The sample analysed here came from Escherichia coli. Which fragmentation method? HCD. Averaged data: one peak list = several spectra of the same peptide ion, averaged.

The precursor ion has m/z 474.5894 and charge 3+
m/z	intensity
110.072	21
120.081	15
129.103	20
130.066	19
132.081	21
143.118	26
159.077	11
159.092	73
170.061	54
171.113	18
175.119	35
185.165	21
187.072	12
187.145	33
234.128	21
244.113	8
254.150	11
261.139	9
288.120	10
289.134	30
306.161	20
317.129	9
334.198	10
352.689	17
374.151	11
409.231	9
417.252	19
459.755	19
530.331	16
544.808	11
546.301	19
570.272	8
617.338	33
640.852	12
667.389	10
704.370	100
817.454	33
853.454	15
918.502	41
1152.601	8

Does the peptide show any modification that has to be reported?
None to report.

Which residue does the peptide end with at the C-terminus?
Arginine, symbol R.

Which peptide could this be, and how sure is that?
WFGITLSAENKR
ID confidence: confident

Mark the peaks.
704.370 is y6; 159.092 is imm. W; 918.502 is y8; 175.119 is y1; 817.454 is y7; 617.338 is y5; 143.118 is int(GI-CO); 306.161 is a2; 546.301 is y4; 459.755 is y8++; 171.113 is int(GI); 352.689 is y6++; 120.081 is imm. F; 159.077 is int(SA); 544.808 is y10++; 288.120 is int(SAE); 409.231 is y7++

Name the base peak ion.
Ion y6 is the peak at m/z 704.370: the last 6 residues (SAENKR), charge 1+.

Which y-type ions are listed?
y1, y4, y5, y6, y7, y8 and y10.